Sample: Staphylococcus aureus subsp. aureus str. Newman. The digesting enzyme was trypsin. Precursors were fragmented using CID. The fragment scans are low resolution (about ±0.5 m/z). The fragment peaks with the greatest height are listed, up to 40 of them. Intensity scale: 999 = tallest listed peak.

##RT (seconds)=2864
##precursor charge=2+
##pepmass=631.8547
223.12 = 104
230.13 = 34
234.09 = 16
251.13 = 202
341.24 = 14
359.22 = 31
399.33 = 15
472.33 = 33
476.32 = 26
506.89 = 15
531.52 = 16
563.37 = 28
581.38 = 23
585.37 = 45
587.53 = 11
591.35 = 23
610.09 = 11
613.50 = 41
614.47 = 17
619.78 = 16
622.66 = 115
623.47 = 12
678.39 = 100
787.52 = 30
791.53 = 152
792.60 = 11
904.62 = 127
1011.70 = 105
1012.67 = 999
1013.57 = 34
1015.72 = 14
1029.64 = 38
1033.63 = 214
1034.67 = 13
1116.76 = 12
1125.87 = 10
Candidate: HIPMAIATSSVK(+8) [long shot, 30%]
Assignments:
ion	m/z
y(10)	1012.67
b(2)	251.13
b(9)-H2O	904.62
precursor-H2O^2+	622.66
a(2)	223.12
y(10) isotope	1013.57
y(11)^2+	563.37
y(3)	341.24